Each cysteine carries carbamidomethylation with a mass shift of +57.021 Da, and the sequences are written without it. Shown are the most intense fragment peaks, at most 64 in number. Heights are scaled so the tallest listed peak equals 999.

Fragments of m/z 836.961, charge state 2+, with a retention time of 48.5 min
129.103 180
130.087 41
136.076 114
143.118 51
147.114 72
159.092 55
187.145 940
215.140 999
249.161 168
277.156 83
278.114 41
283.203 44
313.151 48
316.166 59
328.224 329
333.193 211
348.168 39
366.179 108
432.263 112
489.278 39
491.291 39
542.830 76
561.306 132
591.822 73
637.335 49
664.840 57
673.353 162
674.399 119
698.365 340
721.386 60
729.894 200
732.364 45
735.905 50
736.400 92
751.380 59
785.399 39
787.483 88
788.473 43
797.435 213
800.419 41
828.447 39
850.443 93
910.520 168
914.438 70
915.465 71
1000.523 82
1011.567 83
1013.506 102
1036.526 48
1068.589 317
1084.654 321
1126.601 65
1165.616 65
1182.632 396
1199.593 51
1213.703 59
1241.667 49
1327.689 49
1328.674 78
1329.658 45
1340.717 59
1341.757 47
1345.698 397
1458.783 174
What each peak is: y(1) = 147.114, y(2) = 333.193, y(3) = 432.263, y(4) = 561.306, y(5) = 698.365, y(6) = 797.435, y(7) = 910.520, y(8) = 1011.567, y(9) = 1068.589, y(10) = 1182.632, y(10)++ = 591.822, y(11) = 1345.698, y(11)++ = 673.353, y(12) = 1458.783, y(12)++ = 729.894, b(2) = 215.140, b(3) = 328.224, b(4) = 491.291, b(11) = 1241.667, b(12) = 1340.717, y(1)-H2O = 129.103, y(1)-NH3 = 130.087, y(2)-NH3 = 316.166, y(10)-NH3 = 1165.616, y(11)-H2O = 1327.689, y(11)-NH3 = 1328.674, y(11)-NH3++ = 664.840, y(12)-NH3++ = 721.386, a(2) = 187.145, p-NH3++ = 828.447, IY-CO internal = 249.161, IY internal = 277.156, YN internal = 278.114, VHE-H2O internal = 348.168, VHE internal = 366.179, immonium Y = 136.076, immonium W = 159.092
Top candidate: TIIYNGTLVHEVWK (prob. 0.99)
Matched intensity: 78%
Backbone bonds with an ion: 12 of 13
Taxon: Homo sapiens
Precursor neutral mass: 1671.907 Da
Order not fixed by the main ion series: T1-I2

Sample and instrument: The sample comes from Homo sapiens. These are HCD spectra.